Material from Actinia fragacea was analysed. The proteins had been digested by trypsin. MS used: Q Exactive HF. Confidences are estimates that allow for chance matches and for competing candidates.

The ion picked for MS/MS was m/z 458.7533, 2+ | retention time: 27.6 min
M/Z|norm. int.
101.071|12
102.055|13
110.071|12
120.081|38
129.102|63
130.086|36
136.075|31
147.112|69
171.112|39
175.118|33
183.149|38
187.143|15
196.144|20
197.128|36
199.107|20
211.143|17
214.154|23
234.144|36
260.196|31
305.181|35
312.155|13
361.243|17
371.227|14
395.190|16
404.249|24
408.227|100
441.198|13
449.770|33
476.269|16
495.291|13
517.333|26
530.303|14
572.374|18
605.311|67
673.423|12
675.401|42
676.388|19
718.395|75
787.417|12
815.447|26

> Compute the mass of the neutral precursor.
A neutral mass of 915.492 Da follows from (m/z − 1.00728) × 2.

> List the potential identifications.
TPIEDTLK, 0.99

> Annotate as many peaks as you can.
102.055 imm E | 129.102 y1-H2O | 130.086 y1-NH3 | 147.112 y1 | 171.112 a2 | 183.149 int PI-CO | 199.107 b2 | 211.143 int PI | 260.196 y2 | 361.243 y3 | 408.227 y7²⁺ | 476.269 y4 | 605.311 y5 | 718.395 y6 | 815.447 y7

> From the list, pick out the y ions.
y1, y2, y3, y4, y5, y6 and y7.